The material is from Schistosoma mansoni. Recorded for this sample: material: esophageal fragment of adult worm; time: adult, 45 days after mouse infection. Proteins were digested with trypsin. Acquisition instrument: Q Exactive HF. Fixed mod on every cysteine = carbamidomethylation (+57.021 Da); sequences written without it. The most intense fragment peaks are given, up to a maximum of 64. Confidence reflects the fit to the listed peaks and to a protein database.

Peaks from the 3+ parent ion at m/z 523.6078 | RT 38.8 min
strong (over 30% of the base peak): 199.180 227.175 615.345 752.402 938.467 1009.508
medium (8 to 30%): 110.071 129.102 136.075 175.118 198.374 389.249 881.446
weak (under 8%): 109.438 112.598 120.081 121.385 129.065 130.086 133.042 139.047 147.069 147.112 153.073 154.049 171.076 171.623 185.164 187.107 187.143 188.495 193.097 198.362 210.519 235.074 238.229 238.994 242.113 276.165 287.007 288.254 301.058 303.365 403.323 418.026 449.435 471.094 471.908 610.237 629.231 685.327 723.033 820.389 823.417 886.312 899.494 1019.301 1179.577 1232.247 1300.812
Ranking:
* LLVSM[+15.9949]AGEHPELTR | 99%
PTMs: oxidation on M5; Calculated monoisotopic mass: 1567.8028 Da; Mass error: -0.8 ppm; Share of listed intensity explained: 64%; Bonds covered: 9 of 13; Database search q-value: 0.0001; Protein match: TraB domain-containing protein (A0A3Q0KFR2); Position in protein: 225-238; Species: Schistosoma mansoni; Observed mass: 1567.802 Da; Order not shown by the fragments: V3-M5, P10-E11
Interpreted peaks: 110.07 = imm. H, 129.07 = internal-AG, 175.12 = y1, 187.11 = internal-VS, 199.18 = a2, 227.18 = b2, 235.07 = internal-SM[+15.9949], 276.17 = y2, 389.25 = y3, 615.35 = y5, 752.40 = y6, 881.45 = y7, 938.47 = y8, 1009.51 = y9, 1179.58 = y11-CH4SO